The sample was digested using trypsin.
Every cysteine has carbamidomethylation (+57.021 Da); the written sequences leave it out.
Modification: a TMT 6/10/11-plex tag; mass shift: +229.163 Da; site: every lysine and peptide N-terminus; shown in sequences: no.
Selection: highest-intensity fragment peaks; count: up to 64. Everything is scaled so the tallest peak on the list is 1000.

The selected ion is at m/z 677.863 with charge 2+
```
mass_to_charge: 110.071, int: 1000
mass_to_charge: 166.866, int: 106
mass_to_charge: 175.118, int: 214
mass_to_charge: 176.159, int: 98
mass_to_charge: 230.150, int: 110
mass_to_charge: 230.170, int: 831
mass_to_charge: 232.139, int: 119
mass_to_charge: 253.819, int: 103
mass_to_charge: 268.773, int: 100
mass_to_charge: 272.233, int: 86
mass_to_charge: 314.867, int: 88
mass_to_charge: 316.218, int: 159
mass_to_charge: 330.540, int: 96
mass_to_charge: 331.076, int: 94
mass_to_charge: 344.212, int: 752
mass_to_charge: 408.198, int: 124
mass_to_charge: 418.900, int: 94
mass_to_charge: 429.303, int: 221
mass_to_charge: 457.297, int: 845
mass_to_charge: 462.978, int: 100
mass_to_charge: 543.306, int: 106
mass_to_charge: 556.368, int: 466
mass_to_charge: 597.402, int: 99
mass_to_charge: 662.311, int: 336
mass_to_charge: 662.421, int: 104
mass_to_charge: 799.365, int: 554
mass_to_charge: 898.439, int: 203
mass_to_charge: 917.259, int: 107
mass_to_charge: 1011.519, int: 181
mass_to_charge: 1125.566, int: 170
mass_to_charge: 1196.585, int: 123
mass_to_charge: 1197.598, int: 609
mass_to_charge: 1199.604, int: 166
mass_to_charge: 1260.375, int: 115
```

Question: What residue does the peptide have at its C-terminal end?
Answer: R, that is, arginine.

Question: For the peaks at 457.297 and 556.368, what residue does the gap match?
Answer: That is a gap of 99.071, so it matches valine (V) (residue mass 99.068).

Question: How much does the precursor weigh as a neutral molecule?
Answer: 1353.711 Da [(m/z − 1.00728) × 2].

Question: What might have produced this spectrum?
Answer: NLVHGNVCGR
Confidence in the match: high

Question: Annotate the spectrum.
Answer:
ion	m/z
y1	175.118
y2	232.139
y6	662.311
y7	799.365
y8	898.439
y9	1011.519
b1	344.212
b2	457.297
b3	556.368
a1	316.218
a2	429.303
int VHGN	408.198
H immonium	110.071
tag ion	230.170

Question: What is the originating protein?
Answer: Non-receptor tyrosine-protein kinase TYK2 (TYK2, P29597), residues 729 to 738.

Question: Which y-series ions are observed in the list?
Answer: y1, y2, y6, y7, y8 and y9.